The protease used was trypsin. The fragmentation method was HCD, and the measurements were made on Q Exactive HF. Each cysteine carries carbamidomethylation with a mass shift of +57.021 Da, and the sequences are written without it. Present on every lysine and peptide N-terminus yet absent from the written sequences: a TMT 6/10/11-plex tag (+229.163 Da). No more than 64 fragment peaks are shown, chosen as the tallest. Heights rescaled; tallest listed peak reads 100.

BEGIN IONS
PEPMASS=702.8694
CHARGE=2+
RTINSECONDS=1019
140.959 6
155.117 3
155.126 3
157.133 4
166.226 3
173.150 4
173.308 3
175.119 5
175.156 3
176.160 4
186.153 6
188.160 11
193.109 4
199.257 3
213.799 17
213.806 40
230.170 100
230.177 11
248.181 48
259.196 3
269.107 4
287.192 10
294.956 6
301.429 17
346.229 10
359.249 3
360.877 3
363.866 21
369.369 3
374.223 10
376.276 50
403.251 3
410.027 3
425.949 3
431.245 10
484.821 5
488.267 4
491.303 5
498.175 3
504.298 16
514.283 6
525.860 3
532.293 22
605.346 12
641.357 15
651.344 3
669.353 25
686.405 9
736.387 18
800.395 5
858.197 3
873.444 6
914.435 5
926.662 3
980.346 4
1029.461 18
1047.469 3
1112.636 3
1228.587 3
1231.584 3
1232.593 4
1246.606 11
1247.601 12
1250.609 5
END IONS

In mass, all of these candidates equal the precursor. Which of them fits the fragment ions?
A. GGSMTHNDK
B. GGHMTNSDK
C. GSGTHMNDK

C

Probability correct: 99%
Fragment annotation: 230.170 [cleaved tag], 259.196 [a1], 287.192 [b1], 346.229 [a2], 359.249 [y1-NH3], 374.223 [b2], 376.276 [y1], 403.251 [a3], 431.245 [b3], 491.303 [y2], 498.175 [int. HMND], 504.298 [a4], 514.283 [b4-H2O], 532.293 [b4], 605.346 [y3], 641.357 [a5], 651.344 [b5-H2O], 669.353 [b5], 736.387 [y4], 800.395 [b6], 873.444 [y5], 914.435 [b7], 1029.461 [b8]